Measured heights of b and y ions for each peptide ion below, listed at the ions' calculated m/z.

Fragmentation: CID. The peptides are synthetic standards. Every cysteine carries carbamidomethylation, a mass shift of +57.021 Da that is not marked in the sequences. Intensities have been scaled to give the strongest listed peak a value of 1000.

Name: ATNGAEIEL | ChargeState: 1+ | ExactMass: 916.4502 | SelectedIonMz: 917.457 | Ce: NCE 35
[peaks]
(344.156 20) = b4|(415.194 50) = b5|(503.271 70) = y4|(544.236 270) = b6|(574.308 20) = y5|(631.330 40) = y6|(657.320 750) = b7|(745.373 120) = y7
(786.363 1000) = b8|(846.420 20) = y8
END

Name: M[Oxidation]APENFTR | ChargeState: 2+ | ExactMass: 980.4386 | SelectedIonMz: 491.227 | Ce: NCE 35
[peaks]
(219.080 230) = b2|(276.167 30) = y2|(382.190 350) = y6 2+|(423.235 20) = y3|(445.175 30) = b4|(537.278 30) = y4|(666.321 20) = y5|(706.286 20) = b6
(763.373 1000) = y6|(834.410 20) = y7
END

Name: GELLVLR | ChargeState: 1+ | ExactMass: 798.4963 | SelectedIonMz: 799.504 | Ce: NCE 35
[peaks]
(288.203 20) = y2|(300.155 120) = b3|(387.271 20) = y3|(413.239 120) = b4|(500.355 20) = y4|(512.308 90) = b5|(613.440 1000) = y5|(625.392 40) = b6
END

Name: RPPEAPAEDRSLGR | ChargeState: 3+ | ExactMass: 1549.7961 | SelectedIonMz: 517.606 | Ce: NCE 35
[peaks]
(175.119 30) = y1|(232.140 30) = y2|(254.161 60) = b2|(294.682 510) = y5 2+|(324.677 50) = b6 2+|(345.224 30) = y3|(352.196 1000) = y6 2+|(416.717 10) = y7 2+
(432.257 130) = y4|(452.236 30) = y8 2+|(480.257 150) = b4|(482.230 10) = b9 2+|(500.762 40) = y9 2+|(536.281 230) = y10 2+|(551.294 120) = b5|(560.281 50) = b10 2+
(588.358 50) = y5|(600.802 70) = y11 2+|(603.797 20) = b11 2+|(649.328 300) = y12 2+|(660.339 50) = b12 2+|(688.849 260) = b13 2+|(697.855 920) = y13 2+|(703.385 20) = y6
(719.383 60) = b7|(832.427 10) = y7|(848.426 340) = b8|(963.453 130) = b9
END

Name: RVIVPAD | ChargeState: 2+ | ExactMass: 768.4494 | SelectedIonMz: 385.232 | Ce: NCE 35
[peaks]
(134.045 120) = y1|(283.195 120) = b5 2+|(302.135 660) = y3|(318.713 130) = b6 2+|(369.261 40) = b3|(401.203 40) = y4|(468.329 1000) = b4|(636.419 510) = b6
END

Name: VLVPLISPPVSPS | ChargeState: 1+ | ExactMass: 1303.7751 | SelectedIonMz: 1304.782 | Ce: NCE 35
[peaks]
(409.281 90) = b4|(486.256 90) = y5|(819.534 550) = b8|(896.509 1000) = y9|(916.587 30) = b9|(1015.655 260) = b10|(1102.687 920) = b11|(1199.740 60) = b12
END

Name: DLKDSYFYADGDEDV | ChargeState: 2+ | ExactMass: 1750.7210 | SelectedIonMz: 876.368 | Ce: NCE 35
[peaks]
(357.213 92) = b3|(362.156 105) = y3|(435.206 39) = b7 2+|(472.240 158) = b4|(477.183 39) = y4|(516.737 105) = b8 2+|(534.204 184) = y5|(559.272 145) = b5
(609.769 66) = b10 2+|(638.280 26) = b11 2+|(649.231 566) = y6|(695.794 92) = b12 2+|(720.268 1000) = y7|(722.336 803) = b6|(760.315 224) = b13 2+|(762.312 171) = y13 2+
(817.828 526) = b14 2+|(818.854 329) = y14 2+|(869.404 197) = b7|(883.332 118) = y8|(1030.400 855) = y9|(1032.467 987) = b8|(1103.504 724) = b9|(1193.463 105) = y10
(1218.531 513) = b10|(1275.553 53) = b11|(1280.495 92) = y11|(1390.580 132) = b12|(1395.522 158) = y12|(1519.622 171) = b13|(1523.617 26) = y13
END

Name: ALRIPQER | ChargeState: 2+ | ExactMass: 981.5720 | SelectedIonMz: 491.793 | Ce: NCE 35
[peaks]
(175.119 360) = y1|(185.128 90) = b2|(265.140 50) = y4 2+|(276.187 110) = b5 2+|(304.162 50) = y2|(340.216 20) = b6 2+|(341.230 420) = b3|(399.733 130) = y6 2+
(404.737 50) = b7 2+|(432.220 20) = y3|(454.314 340) = b4|(456.275 30) = y7 2+|(529.273 1000) = y4|(551.366 40) = b5|(642.357 530) = y5|(679.425 270) = b6
(808.468 770) = b7
END

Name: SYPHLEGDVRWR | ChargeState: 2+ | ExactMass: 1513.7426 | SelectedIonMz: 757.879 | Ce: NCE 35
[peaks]
(251.103 30) = b2|(348.155 40) = b3|(361.198 90) = y2|(459.233 20) = y7 2+|(485.214 80) = b4|(515.775 30) = y8 2+|(517.299 30) = y3|(584.305 50) = y9 2+
(598.298 180) = b5|(616.368 1000) = y4|(632.831 820) = y10 2+|(670.823 20) = b11 2+|(714.363 100) = y11 2+|(727.341 240) = b6|(731.395 50) = y5|(784.362 20) = b7
(788.416 310) = y6|(899.389 620) = b8|(917.459 100) = y7|(998.458 30) = b9|(1030.543 70) = y8|(1154.559 70) = b10|(1167.602 30) = y9|(1264.655 20) = y10
(1340.638 80) = b11
END

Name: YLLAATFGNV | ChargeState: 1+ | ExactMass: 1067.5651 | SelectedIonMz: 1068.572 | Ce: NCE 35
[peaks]
(436.219 10) = y4|(532.313 140) = b5|(537.267 180) = y5|(608.304 250) = y6|(633.361 170) = b6|(679.341 190) = y7|(780.429 320) = b7|(792.425 230) = y8
(837.451 230) = b8|(905.509 50) = y9|(951.493 1000) = b9
END

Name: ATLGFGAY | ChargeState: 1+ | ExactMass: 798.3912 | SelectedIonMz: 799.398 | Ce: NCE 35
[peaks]
(310.140 49) = y3|(343.198 73) = b4|(457.208 195) = y4|(490.266 293) = b5|(514.230 268) = y5|(547.287 122) = b6|(618.325 1000) = b7|(627.314 610) = y6
(728.361 98) = y7
END

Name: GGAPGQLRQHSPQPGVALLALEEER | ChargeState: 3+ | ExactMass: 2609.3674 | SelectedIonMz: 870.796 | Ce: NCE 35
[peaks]
(283.140 10) = b4|(304.162 50) = y2|(338.169 10) = y5 2+|(340.162 10) = b5|(369.206 20) = b8 2+|(373.688 10) = y6 2+|(430.230 20) = y7 2+|(433.204 50) = y3
(468.220 20) = b6|(486.772 10) = y8 2+|(501.765 70) = b10 2+|(522.290 30) = y9 2+|(545.281 200) = b11 2+|(562.247 80) = y4|(571.824 30) = y10 2+|(581.304 20) = b7
(593.807 80) = b12 2+|(600.335 60) = y11 2+|(648.862 590) = y12 2+|(657.837 630) = b13 2+|(675.331 210) = y5|(706.363 70) = b14 2+|(712.891 70) = y13 2+|(734.874 90) = b15 2+
(737.405 100) = b8|(746.368 340) = y6|(761.417 450) = y14 2+|(784.408 420) = b16 2+|(804.933 210) = y15 2+|(819.927 360) = b17 2+|(859.452 530) = y7|(876.469 30) = b18 2+
(933.011 260) = b19 2+|(937.492 30) = y17 2+|(968.529 210) = b20 2+|(972.536 210) = y8|(1002.523 280) = b10|(1015.543 120) = y18 2+|(1025.071 180) = b21 2+|(1043.573 410) = y9
(1072.085 120) = y19 2+|(1089.555 560) = b11|(1142.642 330) = y10|(1154.114 210) = b23 2+|(1164.625 60) = y21 2+|(1186.608 10) = b12|(1199.663 90) = y11|(1213.151 140) = y22 2+
(1218.635 110) = b24 2+|(1248.670 50) = y23 2+|(1296.716 1000) = y12|(1314.666 140) = b13|(1424.774 50) = y13|(1521.827 100) = y14|(1608.859 40) = y15
END

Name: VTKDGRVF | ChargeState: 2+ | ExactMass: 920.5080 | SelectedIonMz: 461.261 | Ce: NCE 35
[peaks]
(166.086 20) = y1|(201.123 110) = b2|(239.642 20) = y4 2+|(265.155 20) = y2|(329.218 80) = b3|(361.203 1000) = y6 2+|(378.722 110) = b7 2+|(411.727 750) = y7 2+
(421.256 20) = y3|(444.245 300) = b4|(478.277 250) = y4|(593.304 670) = y5|(657.368 20) = b6|(721.399 330) = y6|(756.436 20) = b7|(822.447 40) = y7
END